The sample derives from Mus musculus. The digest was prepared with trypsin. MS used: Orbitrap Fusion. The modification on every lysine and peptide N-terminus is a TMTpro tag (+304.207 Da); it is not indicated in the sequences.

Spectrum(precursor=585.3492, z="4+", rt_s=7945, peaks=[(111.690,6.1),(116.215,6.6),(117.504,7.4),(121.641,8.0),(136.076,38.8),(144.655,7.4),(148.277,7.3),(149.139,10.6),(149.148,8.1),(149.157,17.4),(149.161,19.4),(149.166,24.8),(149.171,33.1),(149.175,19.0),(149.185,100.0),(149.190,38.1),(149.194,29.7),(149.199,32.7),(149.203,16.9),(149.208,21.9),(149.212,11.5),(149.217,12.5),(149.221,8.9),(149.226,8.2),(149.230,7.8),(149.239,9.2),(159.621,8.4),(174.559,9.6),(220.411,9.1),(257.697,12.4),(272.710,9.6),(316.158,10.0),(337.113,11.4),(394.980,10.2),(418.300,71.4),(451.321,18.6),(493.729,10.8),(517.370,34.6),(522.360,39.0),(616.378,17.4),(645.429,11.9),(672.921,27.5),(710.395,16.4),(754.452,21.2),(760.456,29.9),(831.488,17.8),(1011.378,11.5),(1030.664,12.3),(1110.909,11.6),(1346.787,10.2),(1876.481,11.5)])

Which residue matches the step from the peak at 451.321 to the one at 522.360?
Gap: 71.039 | Match: alanine (A) | Residue mass: 71.037

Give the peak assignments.
136.076 -> immonium Y; 418.300 -> b1; 451.321 -> y1; 517.370 -> b2; 522.360 -> y2; 616.378 -> y9^2; 645.429 -> b3; 672.921 -> y10^2; 754.452 -> y11^2; 760.456 -> b4; 831.488 -> b5

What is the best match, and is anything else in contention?
LVQDAYLSRPGQALAK
Estimated probability: 99%
Close rivals: -